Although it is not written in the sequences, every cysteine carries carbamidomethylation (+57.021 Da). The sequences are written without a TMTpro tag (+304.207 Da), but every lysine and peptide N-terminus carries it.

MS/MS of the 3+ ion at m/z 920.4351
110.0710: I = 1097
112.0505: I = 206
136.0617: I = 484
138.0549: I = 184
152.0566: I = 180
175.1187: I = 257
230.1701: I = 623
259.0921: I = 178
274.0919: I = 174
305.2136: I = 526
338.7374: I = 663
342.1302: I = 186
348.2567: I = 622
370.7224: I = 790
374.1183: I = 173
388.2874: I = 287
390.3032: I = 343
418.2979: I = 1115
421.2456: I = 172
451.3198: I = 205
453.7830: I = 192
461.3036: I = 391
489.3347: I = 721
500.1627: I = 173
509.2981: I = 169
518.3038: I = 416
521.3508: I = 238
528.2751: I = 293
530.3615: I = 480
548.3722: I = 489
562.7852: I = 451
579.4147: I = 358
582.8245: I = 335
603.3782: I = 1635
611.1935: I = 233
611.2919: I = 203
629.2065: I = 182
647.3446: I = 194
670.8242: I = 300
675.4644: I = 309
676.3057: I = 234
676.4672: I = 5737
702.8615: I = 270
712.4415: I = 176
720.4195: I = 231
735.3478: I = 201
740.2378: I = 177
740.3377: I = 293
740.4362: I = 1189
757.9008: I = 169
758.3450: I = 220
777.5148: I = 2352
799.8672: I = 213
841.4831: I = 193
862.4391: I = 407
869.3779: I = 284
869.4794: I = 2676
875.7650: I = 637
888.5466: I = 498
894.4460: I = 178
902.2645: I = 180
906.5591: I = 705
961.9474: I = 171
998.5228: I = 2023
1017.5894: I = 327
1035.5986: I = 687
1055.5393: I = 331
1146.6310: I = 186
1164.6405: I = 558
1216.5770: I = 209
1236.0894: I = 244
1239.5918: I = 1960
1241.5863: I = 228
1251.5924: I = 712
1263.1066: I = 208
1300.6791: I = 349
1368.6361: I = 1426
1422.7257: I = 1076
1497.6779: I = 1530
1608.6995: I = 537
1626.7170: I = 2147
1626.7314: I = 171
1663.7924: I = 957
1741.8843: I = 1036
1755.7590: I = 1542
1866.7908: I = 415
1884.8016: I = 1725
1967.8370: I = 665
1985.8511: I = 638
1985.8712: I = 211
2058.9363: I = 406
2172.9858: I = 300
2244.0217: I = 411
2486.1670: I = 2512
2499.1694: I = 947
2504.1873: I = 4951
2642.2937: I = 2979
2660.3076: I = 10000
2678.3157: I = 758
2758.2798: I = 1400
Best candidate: EEEEEEEEEEEEKEVAR
Confidence: high
Modified residues: only the fixed ones | Calculated mass: 2758.2802 Da | Precursor mass error: +1.2 ppm | Intensity explained: 9% | Protein: Decapping enzyme, scavenger (St3gal4, A0A8I6AW14) | Protein's organism: Rattus norvegicus | Neutral mass: 2758.283 Da
Annotated peaks:
1422.7257  y9
1663.7924  y11-NH3
906.5591  y5
1035.5986  y6
1164.6405  y7
305.2136  intact tag
888.5466  y5-H2O
518.3038  y6(2+)
582.8245  y7(2+)
1017.5894  y6-H2O
702.8615  y9-H2O(2+)
175.1187  y1
647.3446  y8(2+)
453.7830  y5(2+)
1146.6310  y7-H2O
509.2981  y6-H2O(2+)

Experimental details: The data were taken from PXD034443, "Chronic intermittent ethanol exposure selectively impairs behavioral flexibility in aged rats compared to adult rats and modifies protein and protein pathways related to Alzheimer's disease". Species of origin: Rattus norvegicus. Sample conditions: material: hippocampus; time: young adult (8 weeks old at start); extract: phosphopeptide enrichment; tmt mix: ethanol gavage and water gavage rats; fraction: 3. The peptides come from proteins digested with trypsin. What were the spectra measured on? Q Exactive HF.